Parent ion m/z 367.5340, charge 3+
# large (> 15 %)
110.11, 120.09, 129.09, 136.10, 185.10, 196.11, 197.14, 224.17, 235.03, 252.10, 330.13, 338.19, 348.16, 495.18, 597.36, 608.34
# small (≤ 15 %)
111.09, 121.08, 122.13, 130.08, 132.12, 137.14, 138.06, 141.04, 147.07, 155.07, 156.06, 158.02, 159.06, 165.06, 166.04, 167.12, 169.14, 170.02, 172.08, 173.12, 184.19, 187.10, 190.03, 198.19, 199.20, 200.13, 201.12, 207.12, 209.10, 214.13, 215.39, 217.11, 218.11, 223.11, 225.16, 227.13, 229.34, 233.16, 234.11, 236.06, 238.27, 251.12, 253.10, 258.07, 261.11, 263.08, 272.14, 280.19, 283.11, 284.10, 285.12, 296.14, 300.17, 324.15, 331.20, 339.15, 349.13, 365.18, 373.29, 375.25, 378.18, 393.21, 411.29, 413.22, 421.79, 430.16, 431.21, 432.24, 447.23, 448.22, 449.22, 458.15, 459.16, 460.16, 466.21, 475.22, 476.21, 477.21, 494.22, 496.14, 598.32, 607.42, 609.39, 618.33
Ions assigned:
| m/z | ion |
|---|---|
| 185.10 | y1 |
| 348.16 | y2 |
| 495.18 | y3 |
| 608.34 | y4 |
| 167.12 | y1-H2O |
| 330.13 | y2-H2O |
| 224.17 | b2-H2O |
| 338.19 | b3-H2O |
| 110.11 | imm H |
| 120.09 | imm F |
| 136.10 | imm Y |
| 496.14 | y3 isotope |
| 609.39 | y4 isotope |
Best candidate: QINHIFYR[Label:13C(6)15N(4)] 0.99
Modified residues: a heavy SILAC label on R8
Chemical formula: C45[13C]6H75N11[15N]4O12
Precursor mass error: -0.1 ppm
Matched intensity: 41%

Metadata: The biological source of the sample is Homo sapiens. Instrument used: Orbitrap Fusion. Fragment m/z values are accurate only to about 0.5.